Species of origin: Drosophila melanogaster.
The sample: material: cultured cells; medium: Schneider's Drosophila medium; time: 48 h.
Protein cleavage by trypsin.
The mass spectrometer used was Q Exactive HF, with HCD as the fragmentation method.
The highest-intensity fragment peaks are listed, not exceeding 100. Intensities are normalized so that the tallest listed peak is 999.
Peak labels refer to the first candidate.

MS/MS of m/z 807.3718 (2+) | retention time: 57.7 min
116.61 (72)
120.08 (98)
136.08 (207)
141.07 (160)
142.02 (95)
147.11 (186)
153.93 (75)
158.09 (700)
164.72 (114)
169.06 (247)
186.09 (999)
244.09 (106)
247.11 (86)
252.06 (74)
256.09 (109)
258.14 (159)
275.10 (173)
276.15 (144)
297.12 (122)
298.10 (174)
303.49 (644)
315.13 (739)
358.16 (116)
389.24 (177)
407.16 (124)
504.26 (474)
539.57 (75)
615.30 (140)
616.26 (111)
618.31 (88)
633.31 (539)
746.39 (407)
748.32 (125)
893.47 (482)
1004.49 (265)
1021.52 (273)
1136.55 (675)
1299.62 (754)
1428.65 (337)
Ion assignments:
m/z 147.11: y1 +K
m/z 276.15: y2 +Q[+0.9840]
m/z 389.24: y3 +I
m/z 504.26: y4 +D
m/z 633.31: y5 +E
m/z 746.39: y6 +L
m/z 893.47: y7 +F
m/z 1021.52: y8 +Q
m/z 1136.55: y9 +D
m/z 1299.62: y10 +Y
m/z 1428.65: y11 +E
m/z 186.09: b2 +NA
m/z 315.13: b3 +E
m/z 258.14: y2-H2O
m/z 615.30: y5-H2O
m/z 1004.49: y8-NH3
m/z 169.06: b2-NH3
m/z 297.12: b3-H2O
m/z 298.10: b3-NH3
m/z 158.09: a2
m/z 244.09: int DQ
m/z 358.16: int LED
m/z 407.16: int YDQ
m/z 120.08: immonium F
m/z 136.08: immonium Y
Peptide call: NAEYDQFLEDIQ[+0.9840]K, near certain
Modifications: deamidation on Q12 | Chemical formula: C71H104N16O27 | Precursor error: +2.1 ppm | Intensity explained: 81% | Cleavages seen: 11 of 12 | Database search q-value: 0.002 | From protein: Cofilin/actin-depolymerizing factor homolog (tsr, P45594) | Location: 46-58 | Order not shown by the fragments: N1-A2